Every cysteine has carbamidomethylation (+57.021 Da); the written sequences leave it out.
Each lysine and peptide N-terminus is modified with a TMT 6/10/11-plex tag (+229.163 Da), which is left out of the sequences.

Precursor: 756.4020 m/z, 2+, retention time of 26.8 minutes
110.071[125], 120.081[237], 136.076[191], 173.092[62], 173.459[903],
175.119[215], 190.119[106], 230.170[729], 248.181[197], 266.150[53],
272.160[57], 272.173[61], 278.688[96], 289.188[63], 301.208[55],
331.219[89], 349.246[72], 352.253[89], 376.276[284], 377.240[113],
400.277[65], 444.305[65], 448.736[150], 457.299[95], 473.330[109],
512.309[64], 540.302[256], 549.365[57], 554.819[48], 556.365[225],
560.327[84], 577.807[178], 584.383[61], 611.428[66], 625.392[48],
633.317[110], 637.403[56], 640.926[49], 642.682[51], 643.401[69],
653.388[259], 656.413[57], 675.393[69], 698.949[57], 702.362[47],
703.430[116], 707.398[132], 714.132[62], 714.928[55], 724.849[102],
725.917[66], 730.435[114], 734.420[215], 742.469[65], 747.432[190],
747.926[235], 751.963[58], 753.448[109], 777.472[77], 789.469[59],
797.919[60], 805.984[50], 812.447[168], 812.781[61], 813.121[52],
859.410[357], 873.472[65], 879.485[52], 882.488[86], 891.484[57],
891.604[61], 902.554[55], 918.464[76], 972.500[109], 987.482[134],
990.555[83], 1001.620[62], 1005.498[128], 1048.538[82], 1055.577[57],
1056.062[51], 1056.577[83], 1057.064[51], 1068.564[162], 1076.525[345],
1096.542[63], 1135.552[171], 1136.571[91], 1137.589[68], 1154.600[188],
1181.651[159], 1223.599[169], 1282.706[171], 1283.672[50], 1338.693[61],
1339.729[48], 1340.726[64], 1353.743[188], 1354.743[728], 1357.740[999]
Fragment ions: 120.081 imm(F) | 136.076 imm(Y) | 175.119 y1 | 230.170 intact tag | 349.246 a1 | 377.240 b1 | 512.309 a2 | 540.302 b2 | 625.392 a3 | 633.317 y5 | 653.388 b3 | 859.410 y7 | 879.485 b5 | 972.500 y8 | 1096.542 b7 | 1135.552 y9
Potential peptides:
#1 FYIPEGCIQR - very likely, 90%
Modified residues: only the fixed ones | Monoisotopic mass: 1510.7805 Da | Mass error: +5.9 ppm | Protein match: Ribosomal protein S6 kinase delta-1 (RPS6KC1, Q96S38) | Residues: 899-908 | Organism: Homo sapiens | Residues the ladder does not order: P4-E5, G6-C7, I8-Q9

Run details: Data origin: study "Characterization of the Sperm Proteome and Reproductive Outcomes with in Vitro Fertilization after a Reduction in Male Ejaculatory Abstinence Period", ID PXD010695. This sample is of Homo sapiens origin. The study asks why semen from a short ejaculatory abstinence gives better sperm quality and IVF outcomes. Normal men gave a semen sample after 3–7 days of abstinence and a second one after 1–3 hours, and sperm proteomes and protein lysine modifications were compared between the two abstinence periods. Conditions of this sample: material: sperm from semen; clinical group: normal. Peptides were produced with trypsin as the protease. Which instrument and fragmentation? Orbitrap Fusion and HCD.